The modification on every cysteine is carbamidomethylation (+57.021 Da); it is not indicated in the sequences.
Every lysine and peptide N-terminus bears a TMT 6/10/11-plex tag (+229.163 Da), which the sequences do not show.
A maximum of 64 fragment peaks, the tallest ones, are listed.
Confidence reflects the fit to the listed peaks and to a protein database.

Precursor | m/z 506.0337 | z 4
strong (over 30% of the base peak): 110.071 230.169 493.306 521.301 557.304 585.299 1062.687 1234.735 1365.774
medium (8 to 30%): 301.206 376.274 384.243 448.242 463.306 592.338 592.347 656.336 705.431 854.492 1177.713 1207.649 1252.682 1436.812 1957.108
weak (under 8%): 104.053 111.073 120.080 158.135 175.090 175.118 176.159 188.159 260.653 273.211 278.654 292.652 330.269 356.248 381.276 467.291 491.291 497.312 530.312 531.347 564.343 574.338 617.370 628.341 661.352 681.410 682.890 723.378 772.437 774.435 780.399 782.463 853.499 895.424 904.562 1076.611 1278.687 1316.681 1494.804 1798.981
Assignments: a3 557.30, b3 585.30, y8 1365.77, y7 1234.74, b3-64 521.30, imm. H 110.07, tag ion 230.17, y5 1062.69, y9 1436.81, b2-64 384.24, b2 448.24, y2 463.31, b4-64 592.34, y3 592.35, b4 656.34, b1 301.21, b8-64 1252.68, y1 376.27, y4 705.43, y6 1177.71, a4 628.34, b7-64 895.42, internal MGDK 661.35, imm. M 104.05, internal GDK 530.31, a1 273.21, y3-18 574.34, b8 1316.68, b5-64 723.38, imm. H isotope 111.07, b6-64 780.40, b10-64 1494.80
Call: AM(ox)HAMGDKIESK
Confidence in the match: 99%
Molecular formula: C78[13C]12H152N19[15N]3O25S2
Mass error: +0.1 ppm
Explained intensity: 79%
From protein: Propionyl-CoA carboxylase alpha chain, mitochondrial (NEMVEDRAFT_v1g171935, A7SLP5)
Residues the ladder does not order: none

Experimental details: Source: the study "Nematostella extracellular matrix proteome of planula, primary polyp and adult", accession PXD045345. The specimen is from Nematostella vectensis. Recorded for this sample: material: decellularized mesoglea (extracellular matrix). The proteins underwent trypsin digestion. MS used: Q Exactive.